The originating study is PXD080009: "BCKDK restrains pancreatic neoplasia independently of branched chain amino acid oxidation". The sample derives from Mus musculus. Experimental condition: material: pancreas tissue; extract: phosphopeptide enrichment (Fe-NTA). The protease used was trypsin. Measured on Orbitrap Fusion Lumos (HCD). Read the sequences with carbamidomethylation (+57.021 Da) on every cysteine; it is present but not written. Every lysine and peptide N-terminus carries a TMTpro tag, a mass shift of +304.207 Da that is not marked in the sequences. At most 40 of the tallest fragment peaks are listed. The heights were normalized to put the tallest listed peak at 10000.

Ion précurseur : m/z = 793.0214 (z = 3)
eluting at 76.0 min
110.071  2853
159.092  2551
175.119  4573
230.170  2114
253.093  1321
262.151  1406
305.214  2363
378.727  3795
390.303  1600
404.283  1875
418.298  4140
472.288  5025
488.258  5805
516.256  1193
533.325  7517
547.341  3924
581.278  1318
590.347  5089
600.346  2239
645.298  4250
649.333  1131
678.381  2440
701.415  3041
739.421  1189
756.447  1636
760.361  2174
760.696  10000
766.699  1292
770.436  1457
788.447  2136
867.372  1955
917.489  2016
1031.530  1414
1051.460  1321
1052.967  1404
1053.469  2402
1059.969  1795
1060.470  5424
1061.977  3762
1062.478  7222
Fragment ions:
y1 +R: 175.119
y2 +S: 262.151
y4 +PL: 472.288
y5 +Q: 600.346
y6 +R: 756.447
y6^2: 378.727
y8^2 +CD: 516.256
y10^2 +EE: 645.298
b1 +L: 418.298
b2 +E: 547.341
b3 +M: 678.381
y6-NH3: 739.421
a1: 390.303
p-H3PO4^3: 760.361
cleaved tag: 305.214
Likeliest peptide: LEMQS[Phospho]DEECDRQPLSR
Estimated confidence: 99%
Mods: phosphorylation on S5
Molecular formula: C86[13C]7H155N26[15N]2O38PS2
Mass error: +0.5 ppm
Intensity explained: 35%
Cleavages seen: 10 of 15
Taxon: Mus musculus
Precursor neutral mass: 2376.042 Da
Order not shown by the fragments: Q4-D6, C9-D10, P13-L14